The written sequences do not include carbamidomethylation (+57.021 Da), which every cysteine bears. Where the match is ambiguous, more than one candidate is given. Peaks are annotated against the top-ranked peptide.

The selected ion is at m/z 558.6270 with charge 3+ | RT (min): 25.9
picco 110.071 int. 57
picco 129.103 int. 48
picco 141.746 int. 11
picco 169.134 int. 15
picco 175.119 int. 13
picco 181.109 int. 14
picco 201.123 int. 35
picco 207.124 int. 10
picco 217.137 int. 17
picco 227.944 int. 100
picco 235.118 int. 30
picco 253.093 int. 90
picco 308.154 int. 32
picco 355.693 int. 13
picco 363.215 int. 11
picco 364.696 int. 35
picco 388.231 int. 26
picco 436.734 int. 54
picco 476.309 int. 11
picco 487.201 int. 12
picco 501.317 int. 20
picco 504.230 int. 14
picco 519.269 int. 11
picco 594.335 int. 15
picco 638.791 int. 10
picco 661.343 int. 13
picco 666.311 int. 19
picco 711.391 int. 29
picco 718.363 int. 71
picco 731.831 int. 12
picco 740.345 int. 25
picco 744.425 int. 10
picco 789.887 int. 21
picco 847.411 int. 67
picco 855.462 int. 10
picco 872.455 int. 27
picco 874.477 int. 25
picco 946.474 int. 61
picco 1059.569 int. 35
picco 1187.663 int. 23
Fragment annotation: 175.119 = y1, 388.231 = y4, 501.317 = y5, 661.343 = y6, 718.363 = y7, 847.411 = y8, 946.474 = y9, 1059.569 = y10, 1187.663 = y11, 594.335 = y11^2+, 711.391 = y13^2+, 253.093 = b2, 487.201 = b4, 308.154 = b5^2+, 364.696 = b6^2+, 355.693 = b6-18^2+, 207.124 = internal PH-28, 235.118 = internal PH, 363.215 = internal PHK, 110.071 = imm H
Leading candidate: HDPHKLVEGCLVGGR (0.90)
PTMs: only the fixed ones
Molecular formula: C71H116N24O21S
Precursor error: +7.4 ppm
Bonds covered: 10 of 14
Protein's organism: Mus musculus
Order taken from the database: H1-D2, P3-H4, V12-G14

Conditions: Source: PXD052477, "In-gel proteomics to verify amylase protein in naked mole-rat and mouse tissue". Organisms in this study: Mus musculus and Heterocephalus glaber. The sample: extract: in-gel tryptic digest. Digestion: trypsin. The fragmentation method was HCD, and the measurements were made on Orbitrap Exploris 480.